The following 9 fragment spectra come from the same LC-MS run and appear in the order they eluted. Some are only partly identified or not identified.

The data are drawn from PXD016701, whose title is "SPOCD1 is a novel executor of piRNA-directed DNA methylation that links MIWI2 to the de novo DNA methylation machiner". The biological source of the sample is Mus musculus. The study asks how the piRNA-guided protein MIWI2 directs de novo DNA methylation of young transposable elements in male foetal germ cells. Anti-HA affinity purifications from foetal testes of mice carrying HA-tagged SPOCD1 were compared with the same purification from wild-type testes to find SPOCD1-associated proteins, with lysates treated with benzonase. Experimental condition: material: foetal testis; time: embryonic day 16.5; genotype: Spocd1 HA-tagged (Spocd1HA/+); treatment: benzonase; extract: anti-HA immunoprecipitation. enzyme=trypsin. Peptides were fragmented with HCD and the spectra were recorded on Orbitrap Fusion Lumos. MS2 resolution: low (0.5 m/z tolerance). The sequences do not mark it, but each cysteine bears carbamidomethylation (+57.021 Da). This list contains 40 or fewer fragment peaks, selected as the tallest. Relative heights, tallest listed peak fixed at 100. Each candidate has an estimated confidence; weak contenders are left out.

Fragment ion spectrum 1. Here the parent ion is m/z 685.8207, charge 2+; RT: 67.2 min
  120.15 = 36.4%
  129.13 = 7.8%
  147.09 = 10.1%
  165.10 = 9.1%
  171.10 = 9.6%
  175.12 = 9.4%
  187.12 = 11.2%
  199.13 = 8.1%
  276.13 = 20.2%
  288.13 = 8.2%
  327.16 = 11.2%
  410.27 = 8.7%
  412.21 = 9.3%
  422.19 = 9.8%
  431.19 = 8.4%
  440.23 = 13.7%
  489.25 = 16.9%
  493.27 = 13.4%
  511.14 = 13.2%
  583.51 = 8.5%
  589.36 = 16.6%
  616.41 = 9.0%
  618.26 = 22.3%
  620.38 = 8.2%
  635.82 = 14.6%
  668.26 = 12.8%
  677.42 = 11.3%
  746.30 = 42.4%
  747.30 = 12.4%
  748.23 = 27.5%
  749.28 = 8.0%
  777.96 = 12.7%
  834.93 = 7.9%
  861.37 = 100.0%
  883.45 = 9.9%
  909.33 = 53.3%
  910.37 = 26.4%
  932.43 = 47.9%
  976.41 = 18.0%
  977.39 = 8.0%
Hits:
1) ADFQYQESNLR: strong
Mods: none | Bonds covered: 7 of 10 | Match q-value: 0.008 | Organism: Mus musculus | Order taken from the database: A1-D2, F3-Q4, S8-N9
Ions assigned: 909.33 (y7); 746.30 (y6); 120.15 (imm(F)); 910.37 (y7 iso1); 618.26 (y5); 489.25 (y4); 747.30 (y6 iso1); 187.12 (b2); 175.12 (y1); 288.13 (y2)

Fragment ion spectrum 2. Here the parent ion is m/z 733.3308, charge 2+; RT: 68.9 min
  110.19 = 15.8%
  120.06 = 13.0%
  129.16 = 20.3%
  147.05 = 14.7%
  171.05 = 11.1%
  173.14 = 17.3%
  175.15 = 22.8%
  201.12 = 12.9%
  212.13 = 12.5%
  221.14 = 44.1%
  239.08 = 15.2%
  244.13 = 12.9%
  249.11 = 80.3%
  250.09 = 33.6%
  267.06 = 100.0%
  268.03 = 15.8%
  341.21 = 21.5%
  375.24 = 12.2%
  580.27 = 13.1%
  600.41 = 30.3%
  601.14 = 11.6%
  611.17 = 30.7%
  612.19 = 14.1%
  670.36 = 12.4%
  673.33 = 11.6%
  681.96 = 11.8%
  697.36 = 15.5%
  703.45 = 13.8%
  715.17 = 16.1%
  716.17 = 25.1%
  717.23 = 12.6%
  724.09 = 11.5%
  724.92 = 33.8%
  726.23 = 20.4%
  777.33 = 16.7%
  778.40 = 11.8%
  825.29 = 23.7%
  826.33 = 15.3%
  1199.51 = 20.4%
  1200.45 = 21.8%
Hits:
1) EHPNYVDCYLR: strong
Mods: only the fixed ones | Bonds covered: 5 of 10 | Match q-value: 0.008 | Organism: Mus musculus | Order taken from the database: E1-H2, P3-Y5, C8-L10
Ions assigned: 267.06 (b2); 249.11 (b2-H2O); 611.17 (y4); 600.41 (y9 2+); 825.29 (y6); 175.15 (y1); 726.23 (y5); 1199.51 (y9); 826.33 (y6 iso1); 239.08 (a2); 612.19 (y4 iso1); 724.09 (precursor-H2O 2+)

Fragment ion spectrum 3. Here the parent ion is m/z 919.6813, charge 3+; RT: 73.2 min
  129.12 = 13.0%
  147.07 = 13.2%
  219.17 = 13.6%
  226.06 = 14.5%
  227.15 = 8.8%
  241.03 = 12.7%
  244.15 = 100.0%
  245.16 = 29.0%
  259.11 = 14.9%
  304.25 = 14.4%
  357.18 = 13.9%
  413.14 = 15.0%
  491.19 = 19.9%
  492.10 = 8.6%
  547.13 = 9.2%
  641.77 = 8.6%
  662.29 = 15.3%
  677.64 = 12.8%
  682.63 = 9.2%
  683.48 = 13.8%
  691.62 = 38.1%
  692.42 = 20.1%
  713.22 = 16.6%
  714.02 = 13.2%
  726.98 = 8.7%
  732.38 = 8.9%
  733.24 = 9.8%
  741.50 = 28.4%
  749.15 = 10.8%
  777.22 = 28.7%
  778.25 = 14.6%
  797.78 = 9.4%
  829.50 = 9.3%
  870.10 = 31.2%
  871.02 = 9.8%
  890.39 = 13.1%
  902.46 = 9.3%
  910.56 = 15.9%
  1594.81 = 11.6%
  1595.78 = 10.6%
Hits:
1) FVEEEDDDEEEEEENLDDQDER: strong
Mods: none | Bonds covered: 6 of 21 | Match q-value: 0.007 | Organism: Mus musculus | Order taken from the database: F1-D6, D7-N15, Q19-D20, E21-R22
Ions assigned: 244.15 (b4-H2O 2+); 777.22 (y6); 662.29 (y5); 778.25 (y6 iso1); 304.25 (y2); 219.17 (a2); 890.39 (y7); 749.15 (b6); 547.13 (y4)

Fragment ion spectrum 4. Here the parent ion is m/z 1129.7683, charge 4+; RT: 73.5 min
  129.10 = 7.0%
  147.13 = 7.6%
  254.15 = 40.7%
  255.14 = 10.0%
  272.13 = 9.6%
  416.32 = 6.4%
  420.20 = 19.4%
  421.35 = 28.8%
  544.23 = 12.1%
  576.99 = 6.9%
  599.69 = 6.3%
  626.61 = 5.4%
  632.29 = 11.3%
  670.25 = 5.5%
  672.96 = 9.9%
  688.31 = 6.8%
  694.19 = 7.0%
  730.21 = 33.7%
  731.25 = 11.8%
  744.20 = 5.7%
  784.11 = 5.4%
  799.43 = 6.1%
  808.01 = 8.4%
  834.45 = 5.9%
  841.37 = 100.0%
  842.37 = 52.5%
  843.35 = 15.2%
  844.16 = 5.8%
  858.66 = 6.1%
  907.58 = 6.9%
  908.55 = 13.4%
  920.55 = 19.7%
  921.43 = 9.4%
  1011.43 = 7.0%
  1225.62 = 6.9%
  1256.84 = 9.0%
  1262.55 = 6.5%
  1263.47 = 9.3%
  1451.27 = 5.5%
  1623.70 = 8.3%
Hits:
1) SGTAHEYSSCPDDAIFQSLARAYSSFNPVMSDPNRPPCRK: weak
Ions assigned: 920.55 (b9); 921.43 (b9 iso1); 147.13 (y1); 129.10 (y1-H2O); 1225.62 (y21 2+); 834.45 (y14 2+)

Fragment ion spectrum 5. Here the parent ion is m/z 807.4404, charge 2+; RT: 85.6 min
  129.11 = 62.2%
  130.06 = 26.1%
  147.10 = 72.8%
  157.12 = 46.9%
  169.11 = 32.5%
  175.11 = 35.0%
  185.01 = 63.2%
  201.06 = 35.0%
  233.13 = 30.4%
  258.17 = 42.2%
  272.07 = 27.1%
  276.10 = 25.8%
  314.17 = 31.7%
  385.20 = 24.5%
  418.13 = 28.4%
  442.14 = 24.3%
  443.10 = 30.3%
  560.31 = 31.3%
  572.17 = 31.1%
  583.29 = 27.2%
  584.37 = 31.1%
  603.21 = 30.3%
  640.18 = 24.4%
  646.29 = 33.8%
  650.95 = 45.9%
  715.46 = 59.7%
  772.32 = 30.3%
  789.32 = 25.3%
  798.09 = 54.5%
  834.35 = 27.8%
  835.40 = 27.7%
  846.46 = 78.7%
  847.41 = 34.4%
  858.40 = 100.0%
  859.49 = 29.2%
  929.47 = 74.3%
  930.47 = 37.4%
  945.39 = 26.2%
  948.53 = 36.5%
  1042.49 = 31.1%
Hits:
1) ALEEELAGLKNVAEK: very strong
Mods: none | Bonds covered: 10 of 14 | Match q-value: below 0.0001 | Organism: Mus musculus | Order taken from the database: G8-K10, N11-A13
Ions assigned: 858.40 (y8); 929.47 (y9); 147.10 (y1); 185.01 (b2); 129.11 (y1-H2O); 715.46 (y13 2+); 798.09 (precursor-H2O 2+); 157.12 (a2); 650.95 (y12 2+); 930.47 (y9 iso1); 314.17 (b3); 560.31 (y5); 1042.49 (y10); 572.17 (b5); 772.32 (y14 2+); 443.10 (b4); 859.49 (y8 iso1); 276.10 (y2)

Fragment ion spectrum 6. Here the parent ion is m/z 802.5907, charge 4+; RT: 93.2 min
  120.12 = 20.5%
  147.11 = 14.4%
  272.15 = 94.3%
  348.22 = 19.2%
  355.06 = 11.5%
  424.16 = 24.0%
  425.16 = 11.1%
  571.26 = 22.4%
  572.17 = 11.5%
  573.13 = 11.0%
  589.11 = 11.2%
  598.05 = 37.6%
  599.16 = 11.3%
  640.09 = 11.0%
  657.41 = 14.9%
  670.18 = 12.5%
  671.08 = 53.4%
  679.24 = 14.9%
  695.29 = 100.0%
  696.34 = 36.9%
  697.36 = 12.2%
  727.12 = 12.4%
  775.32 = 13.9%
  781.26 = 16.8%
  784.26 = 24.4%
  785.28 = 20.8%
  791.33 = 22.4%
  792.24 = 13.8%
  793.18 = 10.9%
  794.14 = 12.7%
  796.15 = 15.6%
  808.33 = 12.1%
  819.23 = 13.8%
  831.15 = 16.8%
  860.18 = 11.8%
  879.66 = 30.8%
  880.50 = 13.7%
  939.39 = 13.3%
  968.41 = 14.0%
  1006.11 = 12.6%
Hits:
1) FSDGQHCSSVCSNDPPCFSVMIPPNDPR: strong
Mods: only the fixed ones | Bonds covered: 6 of 27 | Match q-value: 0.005 | Organism: Mus musculus | Order taken from the database: F1-C17, F18-V20, P24-D26, P27-R28
Ions assigned: 695.29 (y6); 272.15 (y2); 598.05 (y5); 696.34 (y6 iso1); 879.66 (b16-H2O 2+ or b16-NH3 2+); 791.33 (b14 2+ or y7-NH3); 120.12 (imm(F)); 348.22 (y6 2+); 968.41 (b17 2+); 939.39 (y8); 808.33 (y7); 599.16 (y5 iso1)

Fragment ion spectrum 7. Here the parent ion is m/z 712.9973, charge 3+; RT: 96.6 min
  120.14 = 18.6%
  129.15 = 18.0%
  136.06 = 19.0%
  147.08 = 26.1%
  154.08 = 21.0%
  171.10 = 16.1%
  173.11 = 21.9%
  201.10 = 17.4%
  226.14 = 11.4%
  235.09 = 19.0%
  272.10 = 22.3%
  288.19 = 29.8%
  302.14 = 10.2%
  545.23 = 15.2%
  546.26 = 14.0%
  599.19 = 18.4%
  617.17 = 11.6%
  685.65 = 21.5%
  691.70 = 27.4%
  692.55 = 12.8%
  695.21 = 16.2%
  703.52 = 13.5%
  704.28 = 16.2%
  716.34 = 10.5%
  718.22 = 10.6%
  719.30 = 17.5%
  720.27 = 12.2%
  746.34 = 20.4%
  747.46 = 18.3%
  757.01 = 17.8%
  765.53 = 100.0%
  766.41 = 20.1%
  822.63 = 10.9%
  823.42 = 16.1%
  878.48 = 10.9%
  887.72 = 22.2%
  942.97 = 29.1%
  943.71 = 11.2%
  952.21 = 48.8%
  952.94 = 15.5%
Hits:
1) SM(ox)EEDPQTSKEIFGFTFK: strong
Mods: oxidation on M2 | Bonds covered: 6 of 17 | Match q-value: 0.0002 | Organism: Mus musculus | Order taken from the database: S1-M2, E4-D5, P6-I12, G14-F17
Ions assigned: 765.53 (y13 2+); 952.21 (y16 2+); 147.08 (y1); 887.72 (y15 2+); 746.34 (y6); 235.09 (b2); 120.14 (imm(F)); 599.19 (y5); 129.15 (y1-H2O)

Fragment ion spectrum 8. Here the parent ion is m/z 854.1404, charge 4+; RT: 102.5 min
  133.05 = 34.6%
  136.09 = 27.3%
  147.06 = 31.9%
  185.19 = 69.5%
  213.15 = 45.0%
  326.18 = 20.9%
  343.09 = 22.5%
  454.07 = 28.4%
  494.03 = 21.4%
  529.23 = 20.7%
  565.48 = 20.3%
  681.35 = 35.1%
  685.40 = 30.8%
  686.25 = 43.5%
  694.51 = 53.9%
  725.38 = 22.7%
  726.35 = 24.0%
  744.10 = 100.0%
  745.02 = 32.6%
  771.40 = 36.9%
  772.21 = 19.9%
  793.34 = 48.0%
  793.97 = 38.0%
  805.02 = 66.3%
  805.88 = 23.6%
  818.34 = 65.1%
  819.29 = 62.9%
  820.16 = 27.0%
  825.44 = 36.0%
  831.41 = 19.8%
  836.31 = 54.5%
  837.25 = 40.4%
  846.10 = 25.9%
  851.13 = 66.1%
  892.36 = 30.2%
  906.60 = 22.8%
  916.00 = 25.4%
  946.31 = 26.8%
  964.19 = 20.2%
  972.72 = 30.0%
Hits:
1) LVYSTCSLCQEENEDVVQEALQHNSGTFR: strong
Mods: only the fixed ones | Bonds covered: 8 of 28 | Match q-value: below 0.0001 | Organism: Mus musculus | Order taken from the database: L1-V2, Y3-E12, N13-E14, D15-V16, Q18-L21, N24-R29
Ions assigned: 744.10 (y13 2+); 185.19 (a2); 851.13 (y15 2+); 818.34 (y7); 694.51 (y12 2+); 793.34 (y14 2+ or b7-H2O); 213.15 (b2); 681.35 (y6); 972.72 (y17 2+); 136.09 (imm(Y)); 946.31 (y8)

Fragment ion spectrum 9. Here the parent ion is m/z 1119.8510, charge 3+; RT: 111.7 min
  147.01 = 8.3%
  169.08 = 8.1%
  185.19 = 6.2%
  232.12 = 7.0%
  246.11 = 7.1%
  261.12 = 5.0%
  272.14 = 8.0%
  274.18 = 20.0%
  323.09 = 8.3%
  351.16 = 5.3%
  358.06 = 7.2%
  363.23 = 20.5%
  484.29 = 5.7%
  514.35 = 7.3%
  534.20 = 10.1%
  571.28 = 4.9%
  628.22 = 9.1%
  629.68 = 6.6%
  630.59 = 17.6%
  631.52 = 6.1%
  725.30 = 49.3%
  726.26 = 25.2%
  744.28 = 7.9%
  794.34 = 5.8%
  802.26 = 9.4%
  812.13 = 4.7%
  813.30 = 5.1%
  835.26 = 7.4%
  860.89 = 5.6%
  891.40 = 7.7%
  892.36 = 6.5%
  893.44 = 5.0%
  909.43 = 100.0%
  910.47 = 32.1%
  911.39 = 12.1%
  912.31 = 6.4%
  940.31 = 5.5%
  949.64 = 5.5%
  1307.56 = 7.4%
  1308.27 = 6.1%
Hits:
1) SWMEPLPGFPGGAGGGGGSGGGGGGGPGPVPSPGGPANGR: strong
Mods: none | Bonds covered: 10 of 39 | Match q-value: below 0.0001 | Organism: Mus musculus | Order taken from the database: S1-W2, M3-E4, P5-L6, P7-G26, P27-V30, P31-S32, P36-N38, G39-R40
Ions assigned: 909.43 (y10); 725.30 (y8); 910.47 (y10 iso1); 726.26 (y8 iso1); 363.23 (y8 2+); 274.18 (b2); 630.59 (y14 2+); 534.20 (b4); 628.22 (y7); 744.28 (b6); 891.40 (y10-H2O); 1307.56 (y34 2+); 514.35 (y5); 246.11 (a2); 232.12 (y2); 794.34 (y9-H2O); 571.28 (y6)